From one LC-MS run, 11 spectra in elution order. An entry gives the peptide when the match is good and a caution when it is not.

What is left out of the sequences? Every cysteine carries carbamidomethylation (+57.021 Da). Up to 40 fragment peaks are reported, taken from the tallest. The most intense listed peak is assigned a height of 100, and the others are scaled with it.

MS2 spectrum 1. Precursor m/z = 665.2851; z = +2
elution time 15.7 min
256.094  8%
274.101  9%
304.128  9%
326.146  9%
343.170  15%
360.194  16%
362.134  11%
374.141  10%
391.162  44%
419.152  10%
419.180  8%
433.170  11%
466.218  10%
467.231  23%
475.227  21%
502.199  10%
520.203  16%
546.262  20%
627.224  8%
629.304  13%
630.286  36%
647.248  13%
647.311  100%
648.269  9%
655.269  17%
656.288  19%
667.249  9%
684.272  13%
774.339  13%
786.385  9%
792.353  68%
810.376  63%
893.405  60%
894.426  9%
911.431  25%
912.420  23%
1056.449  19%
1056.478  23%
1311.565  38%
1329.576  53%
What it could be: {"GTDYT[Dehydrated]YTADGQR": "very likely"}
Modifications: dehydration on T5; Share of listed intensity explained: 63%; Bond coverage: 7 of 11
Marked peaks:
* 360.194 = y3
* 475.227 = y4
* 546.262 = y5
* 647.311 = y6
* 810.376 = y7
* 893.405 = y8
* 1056.478 = y9
* 274.101 = b3
* 520.203 = b5
* 343.170 = y3-NH3
* 629.304 = y6-H2O
* 630.286 = y6-NH3
* 792.353 = y7-H2O
* 256.094 = b3-H2O
* 419.152 = b4-H2O
* 502.199 = b5-H2O
* 656.288 = p-H2O++
* 1329.576 = p
* 362.134 = internal DYT[Dehydrated]

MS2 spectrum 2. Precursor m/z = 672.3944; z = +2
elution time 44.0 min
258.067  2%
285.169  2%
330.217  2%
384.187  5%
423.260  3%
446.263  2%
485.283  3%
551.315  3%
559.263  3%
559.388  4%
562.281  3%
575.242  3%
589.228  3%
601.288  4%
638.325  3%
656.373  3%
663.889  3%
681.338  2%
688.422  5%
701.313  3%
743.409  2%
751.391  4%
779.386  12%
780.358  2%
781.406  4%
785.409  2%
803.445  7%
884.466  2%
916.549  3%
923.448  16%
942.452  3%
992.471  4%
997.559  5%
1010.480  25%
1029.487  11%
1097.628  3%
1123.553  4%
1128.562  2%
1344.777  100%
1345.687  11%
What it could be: {"KGEILN[Deamidated]EVIVTK": "very likely"}
Modifications: deamidation on N6; Share of listed intensity explained: 12%; Bond coverage: 6 of 11
Marked peaks:
* 559.388 = y5
* 688.422 = y6
* 803.445 = y7
* 916.549 = y8
* 656.373 = b6
* 785.409 = b7
* 884.466 = b8
* 997.559 = b9
* 663.889 = p-NH3++

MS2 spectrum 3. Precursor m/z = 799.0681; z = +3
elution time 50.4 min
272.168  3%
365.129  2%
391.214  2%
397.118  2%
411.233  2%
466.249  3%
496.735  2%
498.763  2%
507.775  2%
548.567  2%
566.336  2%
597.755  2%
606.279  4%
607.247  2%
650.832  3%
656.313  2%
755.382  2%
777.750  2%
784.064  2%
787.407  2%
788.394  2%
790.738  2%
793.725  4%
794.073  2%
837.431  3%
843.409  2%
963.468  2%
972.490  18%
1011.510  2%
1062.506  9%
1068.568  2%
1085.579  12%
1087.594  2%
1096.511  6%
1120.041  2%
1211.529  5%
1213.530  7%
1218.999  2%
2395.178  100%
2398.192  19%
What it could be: {"LANRPSAFDLVDSN[Deamidated]GGNTVGHPR": "likely"}
Marked peaks:
* 272.168 = y2
* 466.249 = y4
* 837.431 = y8
* 1096.511 = y11
* 1211.529 = y12
* 606.279 = y12++
* 843.409 = y16++
* 972.490 = b9
* 1085.579 = b10
* 1062.506 = b21++
* 496.735 = y10-NH3++
* 597.755 = y12-NH3++
* 1068.568 = b10-NH3
* 2395.178 = p

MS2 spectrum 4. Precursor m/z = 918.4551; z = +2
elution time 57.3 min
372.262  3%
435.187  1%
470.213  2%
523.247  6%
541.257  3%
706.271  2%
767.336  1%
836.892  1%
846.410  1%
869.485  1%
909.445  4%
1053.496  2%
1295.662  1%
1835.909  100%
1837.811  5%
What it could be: {"PAAAETPEEAPAAEEKPK": "toss-up"}
Marked peaks:
* 372.262 = y3
* 869.485 = y8
* 1295.662 = y12
* 541.257 = b6
* 523.247 = b6-H2O
* 836.892 = b17-NH3++
* 909.445 = p-H2O++
* 1835.909 = p

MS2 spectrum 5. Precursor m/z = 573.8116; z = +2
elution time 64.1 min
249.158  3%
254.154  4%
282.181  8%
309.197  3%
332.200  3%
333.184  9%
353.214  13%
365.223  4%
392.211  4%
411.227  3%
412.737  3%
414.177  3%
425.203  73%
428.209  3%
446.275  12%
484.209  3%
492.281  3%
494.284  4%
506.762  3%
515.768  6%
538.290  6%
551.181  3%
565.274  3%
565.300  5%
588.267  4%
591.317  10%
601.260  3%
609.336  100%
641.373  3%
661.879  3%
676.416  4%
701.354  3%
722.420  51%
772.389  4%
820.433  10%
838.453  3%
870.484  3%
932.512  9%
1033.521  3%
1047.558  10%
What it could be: {"VN[Ammonia-loss]LDIYLASR": "likely"}
Marked peaks:
* 333.184 = y3
* 446.275 = y4
* 609.336 = y5
* 722.420 = y6
* 1047.558 = y9
* 425.203 = b4
* 538.290 = b5
* 701.354 = b6
* 591.317 = y5-H2O
* 820.433 = y7-NH3
* 932.512 = y8-H2O
* 515.768 = y9-NH3++
* 282.181 = a3
* 565.300 = p-NH3++

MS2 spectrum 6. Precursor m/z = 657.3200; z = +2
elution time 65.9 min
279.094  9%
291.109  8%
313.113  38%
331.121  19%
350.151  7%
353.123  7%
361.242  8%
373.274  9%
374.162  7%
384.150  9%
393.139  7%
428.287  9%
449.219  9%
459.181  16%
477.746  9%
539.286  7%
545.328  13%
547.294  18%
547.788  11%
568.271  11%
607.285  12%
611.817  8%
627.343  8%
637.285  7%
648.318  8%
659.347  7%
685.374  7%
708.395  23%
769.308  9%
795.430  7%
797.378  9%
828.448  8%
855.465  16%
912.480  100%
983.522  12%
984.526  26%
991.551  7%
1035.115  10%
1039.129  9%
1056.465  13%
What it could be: {"N[Deamidated]SQAGFYDGIIK": "toss-up", "N[Deamidated]SQAGFYDGILK": "toss-up"}
These differ only by I and L, which have the same mass.
Marked peaks for the leading candidate:
* 373.274 = y3
* 545.328 = y5
* 708.395 = y6
* 855.465 = y7
* 912.480 = y8
* 983.522 = y9
* 331.121 = b3
* 459.181 = b5
* 769.308 = b7
* 547.294 = y10-H2O++
* 547.788 = y10-NH3++
* 313.113 = b3-H2O
* 384.150 = b4-H2O
* 648.318 = p-H2O++

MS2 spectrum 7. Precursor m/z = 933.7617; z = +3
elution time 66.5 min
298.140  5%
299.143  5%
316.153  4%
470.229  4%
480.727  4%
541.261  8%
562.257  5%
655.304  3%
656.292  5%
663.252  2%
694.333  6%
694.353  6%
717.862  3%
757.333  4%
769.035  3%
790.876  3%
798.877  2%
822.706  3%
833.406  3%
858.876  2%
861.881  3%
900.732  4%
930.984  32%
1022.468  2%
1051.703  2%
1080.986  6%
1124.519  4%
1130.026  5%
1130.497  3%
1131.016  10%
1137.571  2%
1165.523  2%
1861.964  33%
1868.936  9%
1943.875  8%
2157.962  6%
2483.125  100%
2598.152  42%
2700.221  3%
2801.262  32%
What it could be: {"VTDPGATDVN[Deamidated]LDGFSSVYEHPEYSAK": "toss-up"}
Marked peaks:
* 299.143 = y5++
* 694.333 = y6
* 480.727 = y8++
* 562.257 = y9++
* 655.304 = y11++
* 1943.875 = y17
* 2157.962 = y19
* 1130.026 = y20++
* 1165.523 = y21++
* 2700.221 = y25
* 900.732 = y25+++
* 316.153 = b3
* 470.229 = b5
* 541.261 = b6
* 757.333 = b8
* 298.140 = b3-H2O

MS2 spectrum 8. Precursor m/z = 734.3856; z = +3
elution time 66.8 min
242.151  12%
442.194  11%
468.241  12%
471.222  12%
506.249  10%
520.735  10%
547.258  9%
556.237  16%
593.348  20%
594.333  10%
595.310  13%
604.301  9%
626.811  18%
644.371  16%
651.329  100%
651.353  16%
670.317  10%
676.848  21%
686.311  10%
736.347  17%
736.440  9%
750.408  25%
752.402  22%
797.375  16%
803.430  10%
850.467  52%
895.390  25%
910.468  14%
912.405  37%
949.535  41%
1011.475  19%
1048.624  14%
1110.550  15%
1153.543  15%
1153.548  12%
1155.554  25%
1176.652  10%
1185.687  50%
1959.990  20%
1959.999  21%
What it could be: not identified

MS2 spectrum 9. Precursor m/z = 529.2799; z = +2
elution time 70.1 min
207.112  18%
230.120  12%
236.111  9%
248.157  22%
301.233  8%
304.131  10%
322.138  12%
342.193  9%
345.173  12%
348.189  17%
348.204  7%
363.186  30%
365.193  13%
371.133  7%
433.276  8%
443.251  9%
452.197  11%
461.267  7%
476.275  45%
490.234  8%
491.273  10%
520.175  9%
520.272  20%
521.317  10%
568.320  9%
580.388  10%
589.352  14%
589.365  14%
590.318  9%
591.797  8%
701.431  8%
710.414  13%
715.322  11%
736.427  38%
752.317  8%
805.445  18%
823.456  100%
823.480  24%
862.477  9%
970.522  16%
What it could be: {"SFSFLIDTK": "near certain"}
Modifications: none; Share of listed intensity explained: 61%; Bond coverage: 7 of 8
Marked peaks:
* 248.157 = y2
* 363.186 = y3
* 476.275 = y4
* 589.352 = y5
* 736.427 = y6
* 823.456 = y7
* 970.522 = y8
* 322.138 = b3
* 345.173 = y3-H2O
* 805.445 = y7-H2O
* 304.131 = b3-H2O
* 207.112 = a2
* 520.272 = p-H2O++
* 348.189 = internal SFL
* 443.251 = internal LIDT

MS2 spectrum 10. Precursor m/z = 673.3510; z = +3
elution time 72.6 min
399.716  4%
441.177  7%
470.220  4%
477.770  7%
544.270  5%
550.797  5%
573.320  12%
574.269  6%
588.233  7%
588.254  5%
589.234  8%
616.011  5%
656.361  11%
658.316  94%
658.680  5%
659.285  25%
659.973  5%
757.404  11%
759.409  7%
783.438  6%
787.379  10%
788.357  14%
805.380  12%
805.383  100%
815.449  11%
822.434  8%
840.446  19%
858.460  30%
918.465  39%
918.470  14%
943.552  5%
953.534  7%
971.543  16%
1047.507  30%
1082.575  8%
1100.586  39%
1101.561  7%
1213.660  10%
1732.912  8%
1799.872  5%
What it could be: {"GDIIKETTLEIFNT[Dehydrated]QDAK": "toss-up", "GDIIKETTLEIFNTQD[Dehydrated]AK": "long shot"}
The doubt is over which residue is modified.
Marked peaks for the leading candidate:
* 544.270 = y5
* 658.316 = y6
* 805.383 = y7
* 918.470 = y8
* 1047.507 = y9
* 1732.912 = y15
* 656.361 = b6
* 757.404 = b7
* 858.460 = b8
* 971.543 = b9
* 1100.586 = b10
* 550.797 = b10++
* 1213.660 = b11
* 787.379 = y7-H2O
* 788.357 = y7-NH3
* 840.446 = b8-H2O
* 953.534 = b9-H2O
* 1082.575 = b10-H2O
* 943.552 = a9

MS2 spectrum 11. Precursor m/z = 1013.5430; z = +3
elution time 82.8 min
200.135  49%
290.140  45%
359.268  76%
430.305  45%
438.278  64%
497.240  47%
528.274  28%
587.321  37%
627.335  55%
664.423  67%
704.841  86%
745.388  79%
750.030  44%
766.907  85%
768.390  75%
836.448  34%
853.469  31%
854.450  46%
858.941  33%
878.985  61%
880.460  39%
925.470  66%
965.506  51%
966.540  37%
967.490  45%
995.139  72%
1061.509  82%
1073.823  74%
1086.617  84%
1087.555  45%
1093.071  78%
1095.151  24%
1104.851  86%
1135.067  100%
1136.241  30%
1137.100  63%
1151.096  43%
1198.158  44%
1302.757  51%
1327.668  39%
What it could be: {"VALQ[Deamidated]DVINPLTNEVMVQSGQQITEAIVK": "likely"}
Marked peaks:
* 359.268 = y3
* 430.305 = y4
* 1086.617 = y10
* 587.321 = y11++
* 880.460 = y16++
* 1093.071 = y20++
* 528.274 = b5
* 627.335 = b6
* 854.450 = b8
* 836.448 = b8-H2O

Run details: This one is from Flavobacterium johnsoniae. The peptides result from digestion with trypsin. What were the spectra measured on? timsTOF Pro.